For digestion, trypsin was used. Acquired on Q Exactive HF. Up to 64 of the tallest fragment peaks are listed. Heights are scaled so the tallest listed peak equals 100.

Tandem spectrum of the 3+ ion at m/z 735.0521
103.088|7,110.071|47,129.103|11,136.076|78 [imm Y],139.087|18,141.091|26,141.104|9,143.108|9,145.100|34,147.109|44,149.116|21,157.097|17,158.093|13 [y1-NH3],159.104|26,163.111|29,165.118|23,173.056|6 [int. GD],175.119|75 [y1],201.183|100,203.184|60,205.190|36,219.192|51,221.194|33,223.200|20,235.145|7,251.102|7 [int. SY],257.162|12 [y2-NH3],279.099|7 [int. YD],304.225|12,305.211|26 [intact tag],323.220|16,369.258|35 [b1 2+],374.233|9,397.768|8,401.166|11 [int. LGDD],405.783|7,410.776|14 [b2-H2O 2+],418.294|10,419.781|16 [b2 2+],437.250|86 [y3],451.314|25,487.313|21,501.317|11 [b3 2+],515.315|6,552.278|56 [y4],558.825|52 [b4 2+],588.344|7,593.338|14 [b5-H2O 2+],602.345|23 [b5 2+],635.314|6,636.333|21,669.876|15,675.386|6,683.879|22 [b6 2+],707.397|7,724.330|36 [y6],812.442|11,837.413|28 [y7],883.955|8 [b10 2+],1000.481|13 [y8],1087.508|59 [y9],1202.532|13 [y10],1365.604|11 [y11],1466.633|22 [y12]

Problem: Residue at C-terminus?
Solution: R = arginine.

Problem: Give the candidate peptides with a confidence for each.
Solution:
#1 (+304.21)-K(+304.21)TYDSYLGDDYVR (prob. 0.99)

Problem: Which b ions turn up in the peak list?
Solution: b1, b2, b3, b4, b5, b6 and b10.

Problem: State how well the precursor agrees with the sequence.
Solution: A theoretical m/z of 735.0546 puts the error at -3.3 ppm.

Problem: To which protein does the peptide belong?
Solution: Serotransferrin (TF, Q29443, Bos taurus), residues 670 to 682; it is shared, with other genes numbering 3.

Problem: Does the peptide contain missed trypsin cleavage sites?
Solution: Yes, 1; the enzyme did not cut after K1.